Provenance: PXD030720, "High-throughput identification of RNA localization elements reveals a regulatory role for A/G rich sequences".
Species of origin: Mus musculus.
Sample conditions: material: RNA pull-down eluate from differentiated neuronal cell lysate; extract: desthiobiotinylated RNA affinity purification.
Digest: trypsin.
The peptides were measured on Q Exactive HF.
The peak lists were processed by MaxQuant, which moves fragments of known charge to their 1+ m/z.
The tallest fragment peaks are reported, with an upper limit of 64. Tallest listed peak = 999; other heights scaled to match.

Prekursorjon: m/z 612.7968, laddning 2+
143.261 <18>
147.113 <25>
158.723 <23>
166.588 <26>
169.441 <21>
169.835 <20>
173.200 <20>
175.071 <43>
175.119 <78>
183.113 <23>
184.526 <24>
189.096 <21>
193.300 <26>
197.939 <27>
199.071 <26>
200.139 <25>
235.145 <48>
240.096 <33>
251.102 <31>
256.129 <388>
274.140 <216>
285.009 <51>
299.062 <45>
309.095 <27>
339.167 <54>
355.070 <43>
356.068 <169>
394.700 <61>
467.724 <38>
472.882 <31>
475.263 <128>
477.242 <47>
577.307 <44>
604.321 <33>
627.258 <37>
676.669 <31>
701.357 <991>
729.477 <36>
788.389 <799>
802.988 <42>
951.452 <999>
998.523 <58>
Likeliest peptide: SSVYSPESNVR
Probability correct: 99%
Could also be: none
Monoisotopic mass: 1223.5782 Da | Intensity explained: 76% | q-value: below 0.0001 | Protein's organism: Mus musculus | Neutral mass: 1223.579 Da | Residues whose order the peaks leave open: P6-E7, S8-V10
Assignments: 175.119 y1, 475.263 y4, 701.357 y6, 788.389 y7, 394.700 y7(2+), 951.452 y8, 175.071 b2, 274.140 b3, 256.129 b3-18, 251.102 internal-YS